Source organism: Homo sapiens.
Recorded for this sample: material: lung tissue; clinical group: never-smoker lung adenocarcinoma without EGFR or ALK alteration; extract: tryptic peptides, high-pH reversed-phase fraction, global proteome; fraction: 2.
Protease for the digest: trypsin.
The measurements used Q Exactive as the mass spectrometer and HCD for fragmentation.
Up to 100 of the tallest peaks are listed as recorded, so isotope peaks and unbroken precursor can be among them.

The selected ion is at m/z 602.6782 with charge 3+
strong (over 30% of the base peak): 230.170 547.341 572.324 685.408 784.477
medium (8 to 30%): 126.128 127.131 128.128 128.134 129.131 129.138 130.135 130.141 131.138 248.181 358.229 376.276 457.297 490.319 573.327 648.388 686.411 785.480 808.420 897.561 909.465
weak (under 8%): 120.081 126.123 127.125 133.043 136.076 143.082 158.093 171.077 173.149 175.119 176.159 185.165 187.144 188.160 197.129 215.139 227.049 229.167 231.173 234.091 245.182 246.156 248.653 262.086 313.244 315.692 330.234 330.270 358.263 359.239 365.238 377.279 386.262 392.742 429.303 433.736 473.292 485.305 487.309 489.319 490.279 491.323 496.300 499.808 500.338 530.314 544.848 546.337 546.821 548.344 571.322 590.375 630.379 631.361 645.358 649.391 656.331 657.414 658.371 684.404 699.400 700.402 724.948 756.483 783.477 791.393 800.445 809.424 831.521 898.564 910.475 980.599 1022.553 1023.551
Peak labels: 126.123 tag reporter; 126.128 tag reporter; 127.125 tag reporter; 127.131 tag reporter; 128.128 tag reporter; 128.134 tag reporter; 129.131 tag reporter; 129.138 tag reporter; 130.135 tag reporter; 130.141 tag reporter; 131.138 tag reporter; 133.043 Imm-C(cam); 187.144 internal IT-CO; 197.129 internal IT-H2O; 215.139 internal IT; 230.170 whole tag; 231.173 whole tag 13C; 234.091 internal TC(cam)-CO; 262.086 internal TC(cam); 315.692 y4-H2O++; 330.234 a1; 358.229 b1; 358.263 y1-H2O; 376.276 y1; 377.279 y1 13C; 429.303 a2; 457.297 b2; 473.292 y2-NH3; 490.319 y2; 491.323 y2 13C; 530.314 y3-NH3; 547.341 y3; 548.344 y3 13C; 572.324 b3; 573.327 b3 13C; 630.379 y4-H2O; 631.361 y4-NH3; 648.388 y4; 649.391 y4 13C; 657.414 a4; 685.408 b4; 686.411 b4 13C; 756.483 a5; 784.477 b5; 785.480 b5 13C; 791.393 y5-NH3; 808.420 y5; 809.424 y5 13C; 897.561 b6; 898.564 b6 13C; 909.465 y6; 910.475 y6 13C; 980.599 b7-H2O; 1022.553 y7; 1023.551 y7 13C
Potential peptides: {"(tmt)-QVDIVITC(cam)TGNK(tmt)": "very strong"}
Modified residues: a TMT 6/10/11-plex tag on the N-terminus, carbamidomethylation on C8 and a TMT 6/10/11-plex tag on K12
Chemical formula: C72[13C]8H138N18[15N]2O24S
Monoisotopic mass: 1805.0123 Da
Precursor error: +0.3 ppm
Bond coverage: 11 of 11
Protein match: Adenosylhomocysteinase 3 (AHCYL2, Q96HN2)
Residues: 447-458
Taxon: Homo sapiens